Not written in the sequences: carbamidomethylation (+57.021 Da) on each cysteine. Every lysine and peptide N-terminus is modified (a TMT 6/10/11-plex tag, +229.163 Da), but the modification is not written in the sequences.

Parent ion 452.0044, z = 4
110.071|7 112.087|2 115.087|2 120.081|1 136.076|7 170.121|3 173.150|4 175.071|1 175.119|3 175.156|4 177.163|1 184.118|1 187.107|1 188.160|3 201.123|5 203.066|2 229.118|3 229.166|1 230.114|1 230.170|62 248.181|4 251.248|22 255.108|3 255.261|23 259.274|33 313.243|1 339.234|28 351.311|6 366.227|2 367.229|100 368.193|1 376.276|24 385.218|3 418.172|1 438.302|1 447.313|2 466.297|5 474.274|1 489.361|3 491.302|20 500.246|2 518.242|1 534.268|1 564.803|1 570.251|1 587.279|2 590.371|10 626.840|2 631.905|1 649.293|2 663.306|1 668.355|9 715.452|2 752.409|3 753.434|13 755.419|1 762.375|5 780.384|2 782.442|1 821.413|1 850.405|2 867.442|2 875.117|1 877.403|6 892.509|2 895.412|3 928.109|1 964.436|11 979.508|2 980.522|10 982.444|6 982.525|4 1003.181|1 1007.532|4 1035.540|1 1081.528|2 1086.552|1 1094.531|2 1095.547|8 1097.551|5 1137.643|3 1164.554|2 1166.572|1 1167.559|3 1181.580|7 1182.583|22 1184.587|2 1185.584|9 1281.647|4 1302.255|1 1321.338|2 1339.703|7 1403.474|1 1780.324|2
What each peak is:
m/z 376.276: y1
m/z 491.302: y2
m/z 590.371: y3
m/z 753.434: y4
m/z 1137.643: y7
m/z 626.840: y8++
m/z 1339.703: y9
m/z 367.229: b1
m/z 184.118: b1++
m/z 466.297: b2
m/z 668.355: b4
m/z 474.274: y2-NH3
m/z 892.509: y5-NH3
m/z 1007.532: y6-NH3
m/z 1035.540: b7-NH3
m/z 339.234: a1
m/z 438.302: a2
m/z 175.071: SD-CO internal
m/z 187.107: VS internal
m/z 201.123: DL-CO internal
m/z 203.066: SD internal
m/z 229.118: DL internal
m/z 385.218: LDR internal
m/z 500.246: DLDR internal
m/z 534.268: DRYV internal
m/z 110.071: imm. H
m/z 112.087: imm. R-NH3
m/z 136.076: imm. Y
m/z 230.170: cleaved tag
Best match: HVSDLDRYVDK
Probability correct: 99%
PTMs: only the fixed ones; Chemical formula: C74[13C]8H131N19[15N]2O24; Matched intensity: 55%; Protein's organism: Mytilus galloprovincialis; Precursor neutral mass: 1803.988 Da; Residues the ladder does not order: L5-R7

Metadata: Derived from Mytilus galloprovincialis. The sample: run type: fraction series; material: gills; mixed conditions: control, solvent control (acetone) and TDCPP 10 µg/L at 7 and 28 days; extract: high pH reversed-phase peptide fraction; fraction: fraction 6. Proteolysis: trypsin. Spectra from LTQ Orbitrap Elite.